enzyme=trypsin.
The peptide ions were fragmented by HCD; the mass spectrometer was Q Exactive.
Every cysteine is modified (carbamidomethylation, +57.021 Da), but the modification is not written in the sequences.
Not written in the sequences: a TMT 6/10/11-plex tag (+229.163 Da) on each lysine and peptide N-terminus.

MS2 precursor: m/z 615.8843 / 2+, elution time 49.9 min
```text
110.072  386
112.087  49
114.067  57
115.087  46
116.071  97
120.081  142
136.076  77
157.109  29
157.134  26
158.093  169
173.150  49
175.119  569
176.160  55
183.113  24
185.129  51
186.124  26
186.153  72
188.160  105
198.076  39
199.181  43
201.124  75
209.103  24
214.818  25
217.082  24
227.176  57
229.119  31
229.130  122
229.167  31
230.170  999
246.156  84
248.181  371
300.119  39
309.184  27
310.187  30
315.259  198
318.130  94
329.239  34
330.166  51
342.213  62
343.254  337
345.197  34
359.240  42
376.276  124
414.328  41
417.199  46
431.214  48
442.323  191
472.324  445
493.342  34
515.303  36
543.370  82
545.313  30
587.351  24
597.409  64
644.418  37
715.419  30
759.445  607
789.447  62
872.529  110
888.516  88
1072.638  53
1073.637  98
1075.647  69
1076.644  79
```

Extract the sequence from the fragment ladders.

The precursor at m/z 615.8843 with charge 2+ has a neutral mass of 1229.754 Da.

y series, C-terminal end first, starting from the mass of water plus a proton (19.018):
y1 175.119: +156.101 = R
y2 246.156: +71.037 = A
y3 359.240: +113.084 = L/I
y4 472.324: +113.084 = L/I
y5 587.351: +115.027 = D
y7 789.447: +202.096 = a gap (could be A + M, or T + T, in either order)
y8 888.516: +99.069 = V
Delta (MH+ - last y): 342.25 = L/I with the terminal +229.16

For the b series, read from the N-terminus and start from a proton (1.007):
b1 343.254: +342.247 = L/I with the terminal +229.16
b2 442.323: +99.069 = V
b3 543.370: +101.047 = T
b4 644.418: +101.048 = T
b5 759.445: +115.027 = D
b6 872.529: +113.084 = L/I
Whole peptide (MH+, less water) minus the last b ion: 340.22 = a gap, left open

The match is LVTTDLLAR (calculated mass 1229.755 Da). These steps cannot tell L from I.

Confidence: 99%
Explained peaks: {"230.170": "tag ion", "759.445": "b5", "175.119": "y1", "472.324": "y4", "343.254": "b1", "315.259": "a1", "442.323": "b2", "158.093": "y1-17", "229.130": "y2-17", "872.529": "b6", "318.130": "internal TTD", "888.516": "y8", "246.156": "y2", "543.370": "b3", "201.124": "internal VT", "342.213": "y3-17", "789.447": "y7", "227.176": "internal LL", "185.129": "internal LA", "330.166": "internal TDL", "112.087": "imm. R-17", "431.214": "internal TTDL", "417.199": "internal VTTD", "199.181": "internal LL-28", "359.240": "y3", "414.328": "a2", "300.119": "internal TTD-18", "644.418": "b4", "229.119": "internal DL", "157.109": "y1-18", "157.134": "internal LA-28", "217.082": "internal TD", "183.113": "internal VT-18", "587.351": "y5"}